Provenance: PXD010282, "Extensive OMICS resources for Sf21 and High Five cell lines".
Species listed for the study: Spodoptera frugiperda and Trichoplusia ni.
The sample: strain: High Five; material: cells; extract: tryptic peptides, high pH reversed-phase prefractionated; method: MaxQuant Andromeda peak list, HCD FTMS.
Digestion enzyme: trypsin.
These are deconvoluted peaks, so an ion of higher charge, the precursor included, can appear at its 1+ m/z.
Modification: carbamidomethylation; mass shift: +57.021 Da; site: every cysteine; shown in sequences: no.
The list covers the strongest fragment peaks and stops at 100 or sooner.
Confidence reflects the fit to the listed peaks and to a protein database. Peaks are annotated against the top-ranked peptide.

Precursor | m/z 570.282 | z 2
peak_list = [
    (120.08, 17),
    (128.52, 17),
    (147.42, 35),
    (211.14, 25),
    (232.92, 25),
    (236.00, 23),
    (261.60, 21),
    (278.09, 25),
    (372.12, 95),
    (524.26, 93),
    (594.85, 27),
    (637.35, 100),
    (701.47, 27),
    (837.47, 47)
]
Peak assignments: 524.26: y_3; 637.35: y_4; 837.47: y_6; 372.12: b_3-H2O
What it could be:
* (+42.01)-MESLIYWR: very likely, 90%
Matched intensity: 58%
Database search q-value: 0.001
Taxon: Spodoptera frugiperda
Observed mass: 1138.549 Da